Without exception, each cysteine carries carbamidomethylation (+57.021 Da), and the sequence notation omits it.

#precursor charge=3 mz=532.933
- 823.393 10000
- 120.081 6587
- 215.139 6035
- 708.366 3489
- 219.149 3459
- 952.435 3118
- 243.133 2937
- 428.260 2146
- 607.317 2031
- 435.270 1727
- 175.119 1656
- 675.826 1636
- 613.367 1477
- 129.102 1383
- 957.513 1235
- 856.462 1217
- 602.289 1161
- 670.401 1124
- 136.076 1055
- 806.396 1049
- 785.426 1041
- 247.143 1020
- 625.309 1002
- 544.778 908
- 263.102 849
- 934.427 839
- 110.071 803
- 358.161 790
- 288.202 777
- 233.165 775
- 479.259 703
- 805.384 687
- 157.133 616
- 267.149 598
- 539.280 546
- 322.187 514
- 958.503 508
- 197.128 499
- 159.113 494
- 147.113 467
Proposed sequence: VFFDMTADNKPVGR (0.99)
Molecular formula: C71H109N19O21S
Calculated mass: 1595.7766 Da
Share of listed intensity explained: 35%
Bond coverage: 9 of 13
From protein: Peptidyl-prolyl cis-trans isomerase (100121594, A0A7M7G6B9)
Taxon: Nasonia vitripennis
Observed mass: 1595.777 Da
Residues the ladder does not order: V1-F2, N9-K10, P11-G13
Identified fragments: 120.081: immonium F, 175.119: y1, 219.149: a2, 247.143: b2, 428.260: y4, 479.259: y9++, 544.778: y10++, 602.289: y11++, 670.401: y6, 675.826: y12++, 785.426: y7, 856.462: y8, 957.513: y9
Likely interfering peptide: LEDTGDLFR [z=2] - 243.133: b2, 322.187: y2, 358.161: b3, 435.270: y3, 607.317: y5, 708.366: y6, 823.393: y7, 952.435: y8

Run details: Sample organism: Nasonia vitripennis. Proteins were proteolysed with trypsin. MS instrument: Q Exactive HF.